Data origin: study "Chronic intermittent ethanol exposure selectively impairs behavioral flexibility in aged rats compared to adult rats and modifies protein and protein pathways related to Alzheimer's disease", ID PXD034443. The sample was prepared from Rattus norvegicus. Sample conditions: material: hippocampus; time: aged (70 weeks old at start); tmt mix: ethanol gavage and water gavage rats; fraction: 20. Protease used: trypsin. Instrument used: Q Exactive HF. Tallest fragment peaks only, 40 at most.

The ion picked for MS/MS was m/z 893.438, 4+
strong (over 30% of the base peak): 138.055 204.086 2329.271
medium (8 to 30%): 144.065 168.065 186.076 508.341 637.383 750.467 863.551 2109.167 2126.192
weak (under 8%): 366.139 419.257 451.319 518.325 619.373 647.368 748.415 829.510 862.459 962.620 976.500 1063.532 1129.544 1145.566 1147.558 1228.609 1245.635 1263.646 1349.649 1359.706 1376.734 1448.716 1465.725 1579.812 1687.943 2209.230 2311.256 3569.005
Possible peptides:
  (tmtpro)-NVETNNSTVLIEGK(tmtpro), glycosylated (about 1445 Da of glycan, composition uncertain) (prob. 0.90)
Measured neutral mass: 3569.723 Da
What each peak is: 204.086: HexNAc, 138.055: HexNAc fragment, 2329.271: Y1, 186.076: HexNAc-H2O, 637.383: y3, 168.065: HexNAc-2H2O, 508.341: y2, 2126.192: Y0, 750.467: y4, 863.551: y5, 144.065: HexNAc fragment, 366.139: HexHexNAc, 647.368: b3, 451.319: y1, 518.325: b2, 748.415: b4, 862.459: b5, 976.500: b6, 619.373: a3, 1245.635: b9-H2O, 962.620: y6, 419.257: b1, 1063.532: b7, 1376.734: b10, 1263.646: b9, 1147.558: b8-NH3, 1359.706: b10-NH3